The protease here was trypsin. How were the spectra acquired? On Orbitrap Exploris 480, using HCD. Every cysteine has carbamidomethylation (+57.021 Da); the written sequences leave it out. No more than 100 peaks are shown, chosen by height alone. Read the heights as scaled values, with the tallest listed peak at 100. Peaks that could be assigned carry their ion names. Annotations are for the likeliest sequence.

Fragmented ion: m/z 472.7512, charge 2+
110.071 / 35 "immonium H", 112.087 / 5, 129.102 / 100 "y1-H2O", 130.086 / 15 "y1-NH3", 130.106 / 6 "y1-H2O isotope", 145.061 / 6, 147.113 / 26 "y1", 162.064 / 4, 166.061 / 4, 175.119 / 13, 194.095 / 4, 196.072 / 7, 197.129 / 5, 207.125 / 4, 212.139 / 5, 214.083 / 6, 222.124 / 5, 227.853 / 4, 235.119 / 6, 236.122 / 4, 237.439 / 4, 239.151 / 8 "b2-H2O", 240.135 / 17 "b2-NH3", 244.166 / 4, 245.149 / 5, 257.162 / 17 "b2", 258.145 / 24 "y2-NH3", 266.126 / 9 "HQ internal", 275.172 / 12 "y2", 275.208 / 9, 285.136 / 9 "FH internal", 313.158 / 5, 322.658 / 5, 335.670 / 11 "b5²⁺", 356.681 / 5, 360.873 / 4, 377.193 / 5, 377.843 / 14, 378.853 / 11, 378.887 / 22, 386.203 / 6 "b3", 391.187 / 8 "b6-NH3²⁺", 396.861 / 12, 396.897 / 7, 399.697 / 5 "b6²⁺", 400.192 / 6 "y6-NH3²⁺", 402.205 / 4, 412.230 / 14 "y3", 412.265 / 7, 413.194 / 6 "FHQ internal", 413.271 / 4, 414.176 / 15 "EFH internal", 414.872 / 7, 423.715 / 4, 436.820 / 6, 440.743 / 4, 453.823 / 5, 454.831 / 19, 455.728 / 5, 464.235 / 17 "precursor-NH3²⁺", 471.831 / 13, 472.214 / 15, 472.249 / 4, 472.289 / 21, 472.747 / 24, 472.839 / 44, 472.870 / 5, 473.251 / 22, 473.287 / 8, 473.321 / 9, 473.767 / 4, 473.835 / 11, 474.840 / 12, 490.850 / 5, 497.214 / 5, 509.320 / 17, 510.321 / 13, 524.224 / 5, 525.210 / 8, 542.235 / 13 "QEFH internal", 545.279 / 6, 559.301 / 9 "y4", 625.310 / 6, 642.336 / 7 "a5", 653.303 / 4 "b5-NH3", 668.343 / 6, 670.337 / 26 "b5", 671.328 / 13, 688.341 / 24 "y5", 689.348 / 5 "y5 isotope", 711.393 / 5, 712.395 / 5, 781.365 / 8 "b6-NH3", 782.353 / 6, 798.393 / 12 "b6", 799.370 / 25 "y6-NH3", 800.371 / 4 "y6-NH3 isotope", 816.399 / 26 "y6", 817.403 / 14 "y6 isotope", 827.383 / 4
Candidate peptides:
* KQEFHQK | 99%
Mods: none | Formula: C42H65N13O12 | Mass error: +0.3 ppm | Bond coverage: 6 of 6 | Specificity: one end was not made by the enzyme | Order taken from the database: none